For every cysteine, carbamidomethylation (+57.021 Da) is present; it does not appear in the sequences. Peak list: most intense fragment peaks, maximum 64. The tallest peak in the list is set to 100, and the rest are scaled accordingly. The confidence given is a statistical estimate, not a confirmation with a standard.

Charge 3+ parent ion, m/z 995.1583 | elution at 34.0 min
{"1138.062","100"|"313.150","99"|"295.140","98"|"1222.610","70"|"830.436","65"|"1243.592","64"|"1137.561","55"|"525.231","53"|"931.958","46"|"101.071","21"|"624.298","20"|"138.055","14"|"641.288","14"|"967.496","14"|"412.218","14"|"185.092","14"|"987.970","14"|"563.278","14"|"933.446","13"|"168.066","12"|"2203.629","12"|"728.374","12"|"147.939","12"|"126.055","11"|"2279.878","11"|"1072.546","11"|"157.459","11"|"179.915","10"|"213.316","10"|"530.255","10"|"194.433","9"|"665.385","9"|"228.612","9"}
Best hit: LAPSQPDPSVQPSEAQQPASHPVASNQSK as its M+1 isotope
Est. probability: 0.90
PTMs: none | Calculated mass: 2981.4479 Da | Share of listed intensity explained: 80% | Bond coverage: 8 of 28 | From protein: Protein capicua homolog (CIC, Q96RK0) | Location: 953-981 | Species: Homo sapiens | Residues the ladder does not order: L1-A2, P3-Q5, P6-D7, P8-Q11, P12-Q17, P18-S20, P22-A24, S25-K29
Marked peaks:
y5	563.278
y8	830.436
y9	967.496
y12	1222.610
y18(2+)	931.958
y22(2+)	1137.561
y24(2+)	1243.592
y27(3+)	933.446
internal PSQ-18	295.140
internal PSQ	313.150
internal PSVQ	412.218
internal PSQPD	525.231
internal PDPSVQ	624.298
internal PSEAQQ	641.288
imm(Q)	101.071
y22(2+)+i	1138.062

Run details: The sample under study is from Homo sapiens. Experimental condition: material: bladder tissue; method: LC-MS/MS, Q Exactive HF. Precursors were fragmented using HCD.